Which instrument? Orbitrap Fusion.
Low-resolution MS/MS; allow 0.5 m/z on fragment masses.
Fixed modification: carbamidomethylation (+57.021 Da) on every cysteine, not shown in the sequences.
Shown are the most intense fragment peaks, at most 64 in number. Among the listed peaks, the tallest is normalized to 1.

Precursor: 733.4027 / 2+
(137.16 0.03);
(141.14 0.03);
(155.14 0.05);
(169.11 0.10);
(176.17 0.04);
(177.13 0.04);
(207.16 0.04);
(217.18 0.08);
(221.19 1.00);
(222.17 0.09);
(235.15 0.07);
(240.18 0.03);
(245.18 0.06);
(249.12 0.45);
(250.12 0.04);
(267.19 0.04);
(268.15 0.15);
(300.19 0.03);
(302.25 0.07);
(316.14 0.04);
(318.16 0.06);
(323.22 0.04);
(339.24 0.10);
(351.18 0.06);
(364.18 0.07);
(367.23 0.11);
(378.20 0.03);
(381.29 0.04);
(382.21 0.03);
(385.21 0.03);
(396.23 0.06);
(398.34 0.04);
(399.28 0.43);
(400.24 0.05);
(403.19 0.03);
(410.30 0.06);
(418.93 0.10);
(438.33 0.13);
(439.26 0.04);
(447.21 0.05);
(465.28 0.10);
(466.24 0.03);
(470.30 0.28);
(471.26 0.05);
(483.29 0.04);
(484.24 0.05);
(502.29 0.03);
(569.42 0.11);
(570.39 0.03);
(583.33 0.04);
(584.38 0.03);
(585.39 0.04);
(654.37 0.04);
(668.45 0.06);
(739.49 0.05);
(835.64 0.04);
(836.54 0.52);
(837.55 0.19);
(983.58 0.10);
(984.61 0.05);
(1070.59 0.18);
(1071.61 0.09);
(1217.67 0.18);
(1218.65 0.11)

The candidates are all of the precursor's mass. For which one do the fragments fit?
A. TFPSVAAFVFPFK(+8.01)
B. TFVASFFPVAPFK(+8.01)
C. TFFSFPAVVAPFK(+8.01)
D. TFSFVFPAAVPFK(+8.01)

Candidate C. The counts of b and y ions that match are 5 for A, 8 for B, 15 for C and 8 for D.

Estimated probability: 0.99
Identified fragments:
y1-H2O 137.16
y1 155.14
a2 221.19
b2 249.12
y2 302.25
b3-H2O 378.20
y3-H2O 381.29
b3 396.23
y3 399.28
y3 M+1 400.24
y8^2 418.93
b4-H2O 465.28
y4 470.30
y4 M+1 471.26
b4 483.29
y5 569.42
y5 M+1 570.39
y6 668.45
y7 739.49
y8 836.54
y8 M+1 837.55
y9 983.58
y9 M+1 984.61
y10 1070.59
y10 M+1 1071.61
y11 1217.67
y11 M+1 1218.65